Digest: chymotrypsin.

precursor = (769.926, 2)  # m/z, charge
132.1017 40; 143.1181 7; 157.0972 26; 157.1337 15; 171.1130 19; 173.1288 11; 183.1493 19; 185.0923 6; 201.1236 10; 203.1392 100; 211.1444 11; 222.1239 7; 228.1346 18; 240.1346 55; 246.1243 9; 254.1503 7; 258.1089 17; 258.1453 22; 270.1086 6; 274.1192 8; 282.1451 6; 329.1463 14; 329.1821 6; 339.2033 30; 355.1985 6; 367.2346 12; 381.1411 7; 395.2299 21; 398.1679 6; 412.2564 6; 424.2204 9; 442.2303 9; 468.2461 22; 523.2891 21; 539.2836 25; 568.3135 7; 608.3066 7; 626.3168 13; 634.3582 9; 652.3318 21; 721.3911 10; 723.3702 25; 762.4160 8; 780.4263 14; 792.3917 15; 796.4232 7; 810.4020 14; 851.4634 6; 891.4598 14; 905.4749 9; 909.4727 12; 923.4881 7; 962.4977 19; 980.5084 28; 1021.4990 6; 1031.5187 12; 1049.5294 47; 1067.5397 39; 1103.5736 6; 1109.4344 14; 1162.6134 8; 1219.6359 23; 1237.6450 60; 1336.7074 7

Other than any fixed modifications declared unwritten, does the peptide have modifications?
None to report.

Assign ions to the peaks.
132.1017 -> y1; 143.1181 -> internal IG-CO; 157.0972 -> internal GV; 171.1130 -> internal IG; 173.1288 -> internal SI-CO; 183.1493 -> internal PI-CO; 185.0923 -> internal PS; 201.1236 -> internal SI; 203.1392 -> y2; 211.1444 -> internal PI; 228.1346 -> internal GVA; 240.1346 -> b2-H2O; 258.1089 -> internal QE; 258.1453 -> b2; 282.1451 -> internal PSP; 329.1463 -> internal QEA; 329.1821 -> internal ASIG; 339.2033 -> internal PIQ; 355.1985 -> b3; 395.2299 -> internal PSPI; 424.2204 -> b4-H2O; 442.2303 -> b4; 468.2461 -> internal PIQE; 523.2891 -> internal PSPIQ; 539.2836 -> b5; 626.3168 -> internal PIQEAS; 634.3582 -> b6-H2O; 652.3318 -> internal PSPIQE; 762.4160 -> b7-H2O; 780.4263 -> b7; 891.4598 -> b8-H2O; 909.4727 -> b8; 962.4977 -> b9-H2O; 980.5084 -> b9; 1049.5294 -> b10-H2O; 1067.5397 -> b10; 1162.6134 -> b11-H2O; 1219.6359 -> b12-H2O; 1237.6450 -> b12; 1336.7074 -> b13

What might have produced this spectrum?
EKPSPIQEASIGVAL
Est. probability: 0.99
Other contenders: none

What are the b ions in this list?
b2, b3, b4, b5, b7, b8, b9, b10, b12 and b13.

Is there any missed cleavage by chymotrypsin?
None present.

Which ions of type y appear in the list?
y1 and y2.

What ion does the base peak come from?
m/z 203.1392 is identified as y2, representing the last 2 residues (AL), charge 1+.